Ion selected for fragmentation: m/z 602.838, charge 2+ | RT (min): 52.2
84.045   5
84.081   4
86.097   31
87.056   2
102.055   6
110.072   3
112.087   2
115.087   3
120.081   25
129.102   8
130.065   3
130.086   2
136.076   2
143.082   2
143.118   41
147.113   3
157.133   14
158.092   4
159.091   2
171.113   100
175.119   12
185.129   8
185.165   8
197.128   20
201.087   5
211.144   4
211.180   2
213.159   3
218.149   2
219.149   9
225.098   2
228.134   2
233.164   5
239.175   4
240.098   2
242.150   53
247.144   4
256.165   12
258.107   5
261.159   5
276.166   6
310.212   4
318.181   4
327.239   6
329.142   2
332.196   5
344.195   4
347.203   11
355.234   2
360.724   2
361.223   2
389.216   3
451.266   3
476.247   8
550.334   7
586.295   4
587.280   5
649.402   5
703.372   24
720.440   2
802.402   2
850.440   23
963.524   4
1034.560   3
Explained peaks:
175.119,y1+
276.166,y2+
347.203,y3+
476.247,y4+
703.372,y6+
850.440,y7+
963.524,y8+
1034.560,y9+
171.113,b2+
242.150,b3+
355.234,b4+
158.092,y1-NH3+
586.295,y5-H2O+
587.280,y5-NH3+
143.118,a2+
327.239,a4+
115.087,int AA-CO
143.082,int AA
157.133,int AL-CO
185.129,int AL
201.087,int EA
219.149,int FV-CO
228.134,int VQ
233.164,int LF-CO
240.098,int QE-H2O
247.144,int FV
256.165,int AAL
258.107,int QE
261.159,int LF
332.196,int ALF
84.045,immonium E-H2O
86.097,immonium L/I
102.055,immonium E
112.087,immonium R-NH3
120.081,immonium F
First choice: VAALFVQEATR [99%]
Modifications: none | Theoretical neutral mass: 1203.6612 Da | Intensity explained: 80% | Cleavages seen: 8 of 10 | Residues the ladder does not order: V1-A2, V6-Q7
Likely co-fragmented peptide: HSIIVVAEGVANGNEVAK/3 at m/z 603.00, with y1+ 147.113, y2+ 218.149, b2+ 225.098, b4+ 451.266, b5+ 550.334, b6+ 649.402, b7+ 720.440, y8+ 802.402

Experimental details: The sample analysed here came from Priestia megaterium NBRC 15308 = ATCC 14581. Proteomic analysis of Priestia megaterium cells on a Q Exactive mass spectrometer. Sample conditions: strain: NBRC 15308 (ATCC 14581). Protease for the digest: trypsin. Tandem mass spectra were obtained on Q Exactive.